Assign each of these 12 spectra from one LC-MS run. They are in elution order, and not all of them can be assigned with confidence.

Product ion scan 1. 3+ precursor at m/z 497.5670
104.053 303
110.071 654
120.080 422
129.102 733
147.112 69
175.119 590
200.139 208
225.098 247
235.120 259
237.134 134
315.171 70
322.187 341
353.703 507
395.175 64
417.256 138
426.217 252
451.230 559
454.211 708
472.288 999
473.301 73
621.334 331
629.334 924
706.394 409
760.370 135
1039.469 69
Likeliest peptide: VQSHSSEDGIEFR
Estimated confidence: 99%
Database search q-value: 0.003; Stretches of unproven order: V1-S3, S5-D8, G9-I10
Peak annotations:
175.12: y1 +R
322.19: y2 +F
451.23: y3 +E
621.33: y5 +GI
1039.47: y9
315.17: b3 +VQS
200.14: a2
110.07: Imm-H
120.08: Imm-F

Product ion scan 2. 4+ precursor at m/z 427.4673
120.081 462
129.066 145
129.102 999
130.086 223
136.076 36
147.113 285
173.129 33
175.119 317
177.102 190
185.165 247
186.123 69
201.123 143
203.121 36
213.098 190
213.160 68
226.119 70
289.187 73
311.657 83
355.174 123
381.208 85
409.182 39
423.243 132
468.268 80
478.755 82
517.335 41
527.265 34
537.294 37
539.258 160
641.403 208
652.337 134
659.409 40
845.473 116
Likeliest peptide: GAMDKMVEGEEIKAAK
Estimated confidence: 90%
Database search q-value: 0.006; Stretches of unproven order: G1-A2, M3-M6, V7-E8, G9-E10, E11-K13
Peak annotations:
147.11: y1 +K
289.19: y3 +AA
659.41: y6 +EIK
845.47: y8 +GE
423.24: y8^2
537.29: y10^2 +VE
129.07: b2 +GA
129.10: y1-18
130.09: y1-17
201.12: y2-17
641.40: y6-18
478.76: y9-18^2

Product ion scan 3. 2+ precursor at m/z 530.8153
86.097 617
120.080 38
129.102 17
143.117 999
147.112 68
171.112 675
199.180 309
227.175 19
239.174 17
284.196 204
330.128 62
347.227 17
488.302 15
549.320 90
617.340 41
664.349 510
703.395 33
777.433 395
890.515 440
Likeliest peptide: AVLIDTTSLK
Estimated confidence: 99%
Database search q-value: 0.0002; Stretches of unproven order: A1-V2, S8-L9
Peak annotations:
147.11: y1 +K
347.23: y3 +SL
549.32: y5 +TT
664.35: y6 +D
777.43: y7 +I
890.52: y8 +L
171.11: b2 +AV
284.20: b3 +L
129.10: y1-18
143.12: a2
199.18: LI-28 internal
227.18: LI internal
86.10: Imm-L/I

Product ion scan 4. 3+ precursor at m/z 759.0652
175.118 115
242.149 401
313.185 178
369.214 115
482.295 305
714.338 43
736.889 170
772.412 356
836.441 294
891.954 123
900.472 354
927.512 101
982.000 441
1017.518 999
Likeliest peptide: LQAYQQAGGLTLVEQDQTRR
Estimated confidence: 90%
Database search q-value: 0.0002; Stretches of unproven order: L1-Q2, G8-R19
Peak annotations:
175.12: y1 +R
736.89: y13^2
772.41: y14^2 +A
836.44: y15^2 +Q
900.47: y16^2 +Q
982.00: y17^2 +Y
1017.52: y18^2 +A
242.15: b2 +LQ
313.19: b3 +A
891.95: y16-17^2

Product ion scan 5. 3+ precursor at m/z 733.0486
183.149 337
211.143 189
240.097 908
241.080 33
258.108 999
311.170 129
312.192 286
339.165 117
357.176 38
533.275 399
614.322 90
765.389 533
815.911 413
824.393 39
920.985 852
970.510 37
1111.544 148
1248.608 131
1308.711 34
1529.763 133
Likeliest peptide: EQVPITPIAHSTVYQPMSAK
Estimated confidence: 90%
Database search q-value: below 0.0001; Stretches of unproven order: E1-Q2, P4-I5, P7-A9, S11-V13, Y14-Q15, P16-K20
Peak annotations:
533.28: y5
824.39: y7 +YQ
1111.54: y10 +STV
1248.61: y11 +H
1529.76: y14 +PIA
765.39: y14^2
815.91: y15^2 +T
920.99: y17^2 +PI
614.32: y17^3
970.51: y18^2 +V
258.11: b2 +EQ
357.18: b3 +V
240.10: b2-18
241.08: b2-17
339.17: b3-18
183.15: PI-28 internal
211.14: PI internal
312.19: PIT internal

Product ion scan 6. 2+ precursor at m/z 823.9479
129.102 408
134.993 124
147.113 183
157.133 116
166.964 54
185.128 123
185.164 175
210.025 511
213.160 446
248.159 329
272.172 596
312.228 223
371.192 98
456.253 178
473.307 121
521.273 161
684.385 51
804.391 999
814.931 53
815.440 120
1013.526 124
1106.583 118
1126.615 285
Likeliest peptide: RAIDVNSISGIC(cam)LTK
Estimated confidence: 45%
Other contenders: RAIDVNSISGLC(cam)LTK (prob. 45%)
These differ only by I and L, which have the same mass.
Peak annotations, assuming the first:
147.11: y1 +K
248.16: y2 +T
521.27: y4 +C(cam)L
456.25: b4
1013.53: b10
1126.62: b11 +I
129.10: y1-18
814.93: prec-18^2
815.44: prec-17^2

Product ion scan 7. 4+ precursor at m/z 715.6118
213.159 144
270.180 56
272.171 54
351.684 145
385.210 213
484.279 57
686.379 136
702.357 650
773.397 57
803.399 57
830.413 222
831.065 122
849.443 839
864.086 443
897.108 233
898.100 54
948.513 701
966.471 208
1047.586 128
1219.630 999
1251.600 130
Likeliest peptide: GIVTGDLGVDREGNPKDGLYTPGMELR
Estimated confidence: 90%
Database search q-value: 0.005; Stretches of unproven order: G1-I2, G5-K16, D17-L19, P22-R27
Peak annotations:
702.36: y6
351.68: y6^2
803.40: y7 +T
966.47: y8 +Y
1251.60: y11 +DGL
830.41: y23^3
864.09: y24^3 +T
897.11: y25^3 +V
270.18: b3 +GIV
Probable co-eluting peptide: LVGDVVYETALPR, charge 2, m/z 716.40; its peaks: b2 213.16, y2 272.17, y6 686.38, y7 849.44, y8 948.51, y11 1219.63

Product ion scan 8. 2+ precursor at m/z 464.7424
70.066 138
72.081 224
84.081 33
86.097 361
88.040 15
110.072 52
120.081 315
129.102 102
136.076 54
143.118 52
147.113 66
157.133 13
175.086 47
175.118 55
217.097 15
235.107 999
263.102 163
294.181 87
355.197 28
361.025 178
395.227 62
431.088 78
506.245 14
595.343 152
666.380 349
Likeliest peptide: DFASLTFK
Estimated confidence: 99%
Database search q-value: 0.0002; Stretches of unproven order: D1-F2, S4-L5
Peak annotations:
147.11: y1 +K
294.18: y2 +F
395.23: y3 +T
595.34: y5 +SL
666.38: y6 +A
263.10: b2 +DF
129.10: y1-18
88.04: a1
235.11: a2
84.08: Imm-K-17
86.10: Imm-L/I
120.08: Imm-F

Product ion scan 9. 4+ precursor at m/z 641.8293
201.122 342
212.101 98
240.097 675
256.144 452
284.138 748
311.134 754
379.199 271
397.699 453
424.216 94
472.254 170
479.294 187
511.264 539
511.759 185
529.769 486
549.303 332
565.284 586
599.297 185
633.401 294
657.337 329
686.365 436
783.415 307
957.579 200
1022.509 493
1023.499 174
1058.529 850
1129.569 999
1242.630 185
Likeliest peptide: QQAIYAHLNPWIADGSIHAVTMK
Estimated confidence: 90%
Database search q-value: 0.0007; Stretches of unproven order: Q1-W11, G15-I17, A19-V20, T21-K23
Peak annotations:
379.20: y3 +TMK
549.30: y5 +AV
686.37: y6 +H
472.25: y9^2 +GSI
1058.53: y10 +D
529.77: y10^2
1129.57: y11 +A
565.28: y11^2
1242.63: y12 +I
240.10: b2-17
311.13: b3-17
424.22: b4-17
657.34: b6-18
397.70: b7-18^2
1022.51: b9-17
511.26: b9-18^2
511.76: b9-17^2
201.12: SI internal
212.10: NP internal
256.14: PW-28 internal
284.14: PW internal

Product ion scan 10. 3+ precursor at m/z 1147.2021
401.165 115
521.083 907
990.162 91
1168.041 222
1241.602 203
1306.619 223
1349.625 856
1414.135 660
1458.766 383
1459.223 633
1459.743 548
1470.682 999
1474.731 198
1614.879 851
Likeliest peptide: VEDGVLESEFSGNLTEVC(cam)PTGVFTDKTHSER
Estimated confidence: 60%
Peak annotations:
1474.73: y13
1168.04: y21^2
1241.60: y22^2 +F
1349.63: y24^2 +SE
1414.14: y25^2 +E
1470.68: y26^2 +L
401.17: b4

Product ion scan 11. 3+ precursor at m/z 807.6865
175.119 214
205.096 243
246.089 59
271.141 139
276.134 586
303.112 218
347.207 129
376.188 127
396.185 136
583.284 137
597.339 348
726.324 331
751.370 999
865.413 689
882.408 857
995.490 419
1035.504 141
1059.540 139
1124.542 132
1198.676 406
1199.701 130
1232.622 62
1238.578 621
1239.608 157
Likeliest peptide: SGDSDEEAGDYLFGINPAGYTSR
Estimated confidence: 60%
Peak annotations:
175.12: y1 +R
583.28: y5
751.37: y7 +PA
376.19: y7^2
865.41: y8 +N
1035.50: y10 +GI

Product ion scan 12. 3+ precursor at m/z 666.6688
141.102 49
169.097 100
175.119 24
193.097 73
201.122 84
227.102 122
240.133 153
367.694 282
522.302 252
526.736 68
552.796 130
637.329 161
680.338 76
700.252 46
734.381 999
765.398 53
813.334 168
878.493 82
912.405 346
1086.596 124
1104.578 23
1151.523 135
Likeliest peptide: MNDMAHLVPAALPDSIFR
Estimated confidence: 90%
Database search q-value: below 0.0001; Stretches of unproven order: M1-H6, P9-A11, S15-F17
Peak annotations:
175.12: y1 +R
522.30: y4 +SIF
637.33: y5 +D
734.38: y6 +P
367.69: y6^2
1086.60: y10
700.25: b6
813.33: b7 +L
912.41: b8 +V
1151.52: b11 +PAA
141.10: PA-28 internal
169.10: PA internal
201.12: SI internal
240.13: PAA internal

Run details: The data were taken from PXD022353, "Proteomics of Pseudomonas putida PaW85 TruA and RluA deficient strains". The specimen is from Pseudomonas putida KT2440. Sample conditions: strain: PaW85 (KT2440 isogenic); material: whole cells; genotype: truA deletion; medium: M9 glucose + casamino acids; time: mid-log phase. Cleavage enzyme: trypsin. Instrument: LTQ Orbitrap XL.